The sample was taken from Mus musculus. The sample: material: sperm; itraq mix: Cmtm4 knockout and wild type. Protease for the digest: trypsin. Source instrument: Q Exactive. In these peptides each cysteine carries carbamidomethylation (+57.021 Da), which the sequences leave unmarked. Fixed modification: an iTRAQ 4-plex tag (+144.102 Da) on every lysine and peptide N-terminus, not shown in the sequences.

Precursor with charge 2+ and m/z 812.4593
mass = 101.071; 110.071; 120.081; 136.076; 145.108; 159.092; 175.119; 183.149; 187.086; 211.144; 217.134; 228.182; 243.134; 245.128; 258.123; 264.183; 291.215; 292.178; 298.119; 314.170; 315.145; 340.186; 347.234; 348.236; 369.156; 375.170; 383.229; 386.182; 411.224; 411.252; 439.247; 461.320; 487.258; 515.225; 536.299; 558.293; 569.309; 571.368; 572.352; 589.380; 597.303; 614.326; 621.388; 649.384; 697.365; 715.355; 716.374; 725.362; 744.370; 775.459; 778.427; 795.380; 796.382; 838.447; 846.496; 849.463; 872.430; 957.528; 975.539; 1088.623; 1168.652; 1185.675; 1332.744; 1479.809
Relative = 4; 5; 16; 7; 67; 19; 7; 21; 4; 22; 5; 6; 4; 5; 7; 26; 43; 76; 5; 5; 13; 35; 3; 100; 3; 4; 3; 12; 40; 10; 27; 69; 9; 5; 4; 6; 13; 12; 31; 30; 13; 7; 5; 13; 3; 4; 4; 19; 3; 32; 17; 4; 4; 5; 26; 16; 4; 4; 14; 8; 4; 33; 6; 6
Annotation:
y1 +K: 291.215
y2 +G: 348.236
y3 +I: 461.320
y4 +Q: 589.380
y5 +W: 775.459
y6 +A: 846.496
y7 +E: 975.539
y8 +L: 1088.623
y9 +P: 1185.675
y10 +F: 1332.744
b1 +F: 292.178
b2 +F: 439.247
b3 +P: 536.299
b4 +L: 649.384
b5 +E: 778.427
b6 +A: 849.463
y4-18: 571.368
y4-17: 572.352
y7-18: 957.528
y9-17: 1168.652
a1: 264.183
a2: 411.252
a4: 621.388
internal PL-28: 183.149
internal PL: 211.144
internal FP-28: 217.134
internal LE: 243.134
internal FP: 245.128
internal AW: 258.123
internal LEA: 314.170
internal WQ: 315.145
internal PLE: 340.186
internal AWQ: 386.182
internal PLEA: 411.224
internal FPLE: 487.258
internal EAWQ: 515.225
internal PLEAW: 597.303
internal PLEAWQ: 725.362
immonium Q: 101.071
immonium F: 120.081
immonium W: 159.092
whole tag: 145.108
Shortlist:
- FFPLEAWQIGK 0.99
Mods: only the fixed ones | Monoisotopic mass: 1622.9064 Da | Explained intensity: 89% | Backbone bonds with an ion: 10 of 10 | Observed mass: 1622.904 Da | Residues whose order the peaks leave open: none